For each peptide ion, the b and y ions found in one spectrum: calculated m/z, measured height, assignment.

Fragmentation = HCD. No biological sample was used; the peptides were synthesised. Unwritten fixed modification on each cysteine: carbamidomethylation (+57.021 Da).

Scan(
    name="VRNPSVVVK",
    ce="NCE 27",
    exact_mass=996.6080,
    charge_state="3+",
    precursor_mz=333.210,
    x=[147.11,173.13,185.61,222.66,234.14,246.18,256.18,277.66,314.71,345.25,370.22,444.32,449.78,531.35,554.30,653.37,752.44],
    intensity=[44,4,1,2,2,49,10,6,13,41,100,46,10,13,27,8,2],
    label=["y1","y3 2+","b3 2+","y4 2+","b4 2+","y2","b2","b5 2+","y6 2+","y3","b3","y4","y8 2+","y5","b5","b6","b7"]
)

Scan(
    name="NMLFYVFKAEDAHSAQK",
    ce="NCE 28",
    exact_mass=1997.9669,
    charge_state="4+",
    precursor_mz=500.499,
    x=[147.11,246.09,275.17,285.65,321.17,346.21,359.17,378.69,411.21,433.24,444.23,478.73,498.58,542.77,547.61,570.30,585.30,616.31,641.34,665.84,747.37,756.36,820.91,885.41,956.44,1084.54,1231.61],
    intensity=[18,22,4,10,51,2,12,2,9,23,20,18,42,22,100,7,34,54,10,56,95,9,29,9,18,6,2],
    label=["y1","b2","y2","y5 2+","y6 2+","y3","b3","y7 2+","y11 3+","y4","y12 3+","y9 2+","y13 3+","y10 2+","y14 3+","y5","y15 3+","y11 2+","y6","y12 2+","y13 2+","y7","y14 2+","y8","y9","y10","y11"]
)

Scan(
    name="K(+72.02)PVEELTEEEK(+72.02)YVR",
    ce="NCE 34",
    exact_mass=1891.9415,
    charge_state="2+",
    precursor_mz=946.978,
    x=[175.12,274.19,298.18,397.24,437.25,526.29,637.37,655.33,766.41,768.41,846.92,869.46,895.45,1024.49,1125.54,1127.55,1238.63,1256.59,1367.67,1496.71,1595.78,1692.83],
    intensity=[44,7,34,100,12,22,16,17,22,5,11,5,31,42,98,4,67,5,69,91,48,32],
    label=["y1","y2","b2","b3","y3","b4","y4","b5","y5","b6","y13 2+","b7","y6","y7","y8","b9","y9","b10","y10","y11","y12","y13"]
)

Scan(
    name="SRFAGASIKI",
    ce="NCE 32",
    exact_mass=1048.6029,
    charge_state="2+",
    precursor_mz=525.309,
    x=[132.10,244.14,260.20,339.17,373.28,459.76,462.25,519.27,590.30,677.34,790.42,806.48,918.52],
    intensity=[3,2,47,3,2,2,2,2,11,64,100,2,8],
    label=["y1","b2","y2","b7 2+","y3","b9 2+","b4","b5","b6","b7","b8","y8","b9"]
)

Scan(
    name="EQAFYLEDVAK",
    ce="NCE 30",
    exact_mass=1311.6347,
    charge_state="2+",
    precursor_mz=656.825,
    x=[147.11,218.15,258.11,317.22,329.15,432.25,528.27,561.29,674.37,837.44,984.50,1055.54],
    intensity=[7,21,26,10,17,17,5,33,69,100,43,62],
    label=["y1","y2","b2","y3","b3","y4","y9 2+","y5","y6","y7","y8","y9"]
)

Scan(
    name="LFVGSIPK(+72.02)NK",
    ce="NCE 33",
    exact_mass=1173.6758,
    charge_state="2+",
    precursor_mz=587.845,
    x=[147.11,261.16,261.16,417.25,461.27,558.32,671.41,758.44,815.46,914.53,914.53],
    intensity=[4,43,43,2,4,100,6,5,38,29,29],
    label=["y1","y2","b2","b4","y3","y4","y5","y6","y7","y8","b8"]
)

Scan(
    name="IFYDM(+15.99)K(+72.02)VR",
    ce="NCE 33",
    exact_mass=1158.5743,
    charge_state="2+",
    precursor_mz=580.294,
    x=[175.12,261.16,274.19,311.17,368.69,450.22,474.30,523.75,621.34,736.37,899.43,1046.50],
    intensity=[20,31,8,2,3,13,11,6,23,57,100,34],
    label=["y1","b2","y2","y4 2+","y5 2+","y6 2+","y3","y7 2+","y4","y5","y6","y7"]
)

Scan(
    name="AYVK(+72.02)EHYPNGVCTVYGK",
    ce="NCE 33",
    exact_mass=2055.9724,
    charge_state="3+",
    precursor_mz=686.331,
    x=[147.11,204.13,235.11,334.18,367.20,442.22,466.27,567.31,616.29,727.34,800.39,883.43,911.94,963.46,997.48,1231.57],
    intensity=[19,57,100,7,75,5,19,13,7,16,15,11,23,23,9,15],
    label=["y1","y2","b2","b3","y3","y8 2+","y4","y5","b10 2+","y6","b6","y8","y15 2+","b7","y9","b10"]
)

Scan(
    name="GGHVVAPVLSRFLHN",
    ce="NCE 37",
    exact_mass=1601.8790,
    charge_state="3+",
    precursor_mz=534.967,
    x=[133.06,252.11,270.12,309.67,351.18,383.20,443.75,450.25,493.28,521.28,530.27,537.31,541.81,577.33,610.85,618.34,626.86,667.39,676.40,686.37,717.40,773.41,886.49,985.56,1082.61,1153.65],
    intensity=[15,100,20,10,29,2,3,13,5,18,1,5,33,12,6,1,3,4,2,2,3,12,18,7,14,4],
    label=["y1","b3","y2","b7 2+","b4","y3","y7 2+","b5","y8 2+","b6","y4","b11 2+","y9 2+","y10 2+","b12 2+","b7","y11 2+","b13 2+","y12 2+","y5","b8","y6","y7","y8","y9","y10"]
)

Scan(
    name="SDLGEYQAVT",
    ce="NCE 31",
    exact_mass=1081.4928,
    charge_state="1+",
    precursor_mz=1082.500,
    x=[120.07,203.07,316.15,373.17,502.21,665.28,793.34,864.37],
    intensity=[8,11,24,37,100,40,35,54],
    label=["y1","b2","b3","b4","b5","b6","b7","b8"]
)

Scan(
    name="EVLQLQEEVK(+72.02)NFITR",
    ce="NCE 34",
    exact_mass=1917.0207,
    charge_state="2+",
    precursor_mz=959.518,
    x=[175.12,229.12,276.17,342.20,389.25,470.26,536.32,583.34,650.36,711.40,850.48,949.55,1078.59,1207.63,1335.69,1448.77,1576.83,1689.92],
    intensity=[25,53,20,16,16,18,17,8,37,2,51,40,52,89,100,79,20,6],
    label=["y1","b2","y2","b3","y3","b4","y4","b5","y5","b6","y6","y7","y8","y9","y10","y11","y12","y13"]
)